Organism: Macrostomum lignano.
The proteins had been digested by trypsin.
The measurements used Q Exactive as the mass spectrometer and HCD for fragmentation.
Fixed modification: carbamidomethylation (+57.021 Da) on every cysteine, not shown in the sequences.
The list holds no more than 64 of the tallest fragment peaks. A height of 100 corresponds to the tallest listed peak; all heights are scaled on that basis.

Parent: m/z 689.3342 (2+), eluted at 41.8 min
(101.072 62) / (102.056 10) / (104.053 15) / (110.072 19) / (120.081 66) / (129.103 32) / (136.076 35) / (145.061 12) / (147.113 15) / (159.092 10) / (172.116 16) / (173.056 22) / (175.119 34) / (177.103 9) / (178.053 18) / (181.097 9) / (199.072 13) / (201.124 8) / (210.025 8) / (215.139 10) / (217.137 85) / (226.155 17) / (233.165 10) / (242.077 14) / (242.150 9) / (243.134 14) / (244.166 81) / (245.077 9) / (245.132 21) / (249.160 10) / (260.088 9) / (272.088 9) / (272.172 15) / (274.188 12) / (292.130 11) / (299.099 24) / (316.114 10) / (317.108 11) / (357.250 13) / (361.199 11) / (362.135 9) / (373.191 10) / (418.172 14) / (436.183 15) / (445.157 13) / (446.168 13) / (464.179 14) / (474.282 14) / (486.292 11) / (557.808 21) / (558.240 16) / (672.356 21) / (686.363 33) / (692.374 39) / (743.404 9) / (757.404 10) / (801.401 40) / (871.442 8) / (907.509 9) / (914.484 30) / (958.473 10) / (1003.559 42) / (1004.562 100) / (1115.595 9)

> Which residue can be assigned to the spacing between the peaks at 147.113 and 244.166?
The residue matching the gap of 97.053 is proline (P), residue mass 97.053.

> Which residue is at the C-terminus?
The residue is lysine (K).

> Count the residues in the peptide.
It has 13 residues.

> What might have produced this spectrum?
DGSGFIEADELPK 0.99

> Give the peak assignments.
  147.113 y1
  244.166 y2
  357.250 y3
  486.292 y4
  672.356 y6
  801.401 y7
  914.484 y8
  173.056 b2
  260.088 b3
  317.108 b4
  464.179 b5
  129.103 y1-H2O
  226.155 y2-H2O
  242.077 b3-H2O
  299.099 b4-H2O
  446.168 b5-H2O
  145.061 a2
  436.183 a5
  292.130 SGF internal
  316.114 EAD internal
  445.157 EADE internal
  102.056 immonium E
  120.081 immonium F